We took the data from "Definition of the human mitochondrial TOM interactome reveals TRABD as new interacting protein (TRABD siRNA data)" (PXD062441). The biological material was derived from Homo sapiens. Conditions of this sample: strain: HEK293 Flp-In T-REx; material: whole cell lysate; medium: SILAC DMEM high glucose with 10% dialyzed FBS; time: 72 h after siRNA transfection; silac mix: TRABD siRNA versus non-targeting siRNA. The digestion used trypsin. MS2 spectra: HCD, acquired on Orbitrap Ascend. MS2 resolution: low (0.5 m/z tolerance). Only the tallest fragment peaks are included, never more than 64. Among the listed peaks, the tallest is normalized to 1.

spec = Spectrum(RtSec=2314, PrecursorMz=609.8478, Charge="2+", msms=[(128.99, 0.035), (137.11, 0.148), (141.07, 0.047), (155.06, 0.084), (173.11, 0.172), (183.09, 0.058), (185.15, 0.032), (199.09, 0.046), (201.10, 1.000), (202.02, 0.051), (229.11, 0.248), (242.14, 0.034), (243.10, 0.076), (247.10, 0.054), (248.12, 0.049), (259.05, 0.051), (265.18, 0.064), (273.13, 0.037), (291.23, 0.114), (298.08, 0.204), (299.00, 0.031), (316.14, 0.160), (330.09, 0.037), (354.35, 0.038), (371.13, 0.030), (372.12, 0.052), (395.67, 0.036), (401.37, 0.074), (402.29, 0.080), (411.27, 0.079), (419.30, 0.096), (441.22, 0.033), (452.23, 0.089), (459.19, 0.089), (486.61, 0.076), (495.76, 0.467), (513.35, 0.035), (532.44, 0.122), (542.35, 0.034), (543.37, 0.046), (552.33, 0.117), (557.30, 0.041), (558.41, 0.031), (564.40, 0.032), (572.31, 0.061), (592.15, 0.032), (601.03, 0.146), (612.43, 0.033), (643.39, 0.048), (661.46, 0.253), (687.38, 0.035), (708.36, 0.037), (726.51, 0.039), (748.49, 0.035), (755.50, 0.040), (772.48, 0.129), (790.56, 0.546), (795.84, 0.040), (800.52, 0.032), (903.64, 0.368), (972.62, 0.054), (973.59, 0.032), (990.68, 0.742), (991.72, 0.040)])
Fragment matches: 155.06 y1 +K[+8.0142]; 291.23 y2 +K[+8.0142]; 419.30 y3 +Q; 532.44 y4 +I; 661.46 y5 +E; 790.56 y6 +E; 903.64 y7 +L; 452.23 y7++; 990.68 y8 +S; 495.76 y8++; 552.33 y9++ +L; 229.11 b2 +DL; 316.14 b3 +S; 687.38 b6 +LEE; 800.52 b7 +I; 137.11 y1-H2O; 402.29 y3-NH3; 643.39 y5-H2O; 972.62 y8-H2O; 298.08 b3-H2O; 411.27 b4-H2O; 201.10 a2; 772.48 y6-H2O or a7; 601.03 p-H2O++; 991.72 y8 iso1
Rank 1: DLSLEEIQK[+8.0142]K[+8.0142] 0.99
Modified residues: a heavy SILAC label on K9 and a heavy SILAC label on K10; Molecular formula: C40[13C]12H91N9[15N]4O19; Neutral mass: 1217.681 Da; Stretches of unproven order: none